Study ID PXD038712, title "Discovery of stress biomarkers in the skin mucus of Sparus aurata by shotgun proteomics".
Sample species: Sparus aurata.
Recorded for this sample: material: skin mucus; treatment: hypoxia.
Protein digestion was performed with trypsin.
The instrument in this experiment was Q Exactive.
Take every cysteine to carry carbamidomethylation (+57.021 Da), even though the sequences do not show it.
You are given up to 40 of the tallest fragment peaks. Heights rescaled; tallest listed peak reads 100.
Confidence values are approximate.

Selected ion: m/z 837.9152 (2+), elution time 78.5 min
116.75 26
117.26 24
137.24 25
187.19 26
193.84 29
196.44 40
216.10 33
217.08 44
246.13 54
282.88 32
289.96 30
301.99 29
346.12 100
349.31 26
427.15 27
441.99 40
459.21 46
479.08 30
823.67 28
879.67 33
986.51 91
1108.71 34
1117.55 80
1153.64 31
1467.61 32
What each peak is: b2 217.08; b3 346.12; b4 459.21; y9 986.51; y10 1117.55
Putative IDs:
1) SEEIVMPDEQTGLVK	0.90
Molecular formula: C71H119N17O27S
Error: -1.4 ppm
Intensity explained: 36%
Backbone bonds with an ion: 5 of 14
Order not fixed by the main ion series: S1-E2, P7-K15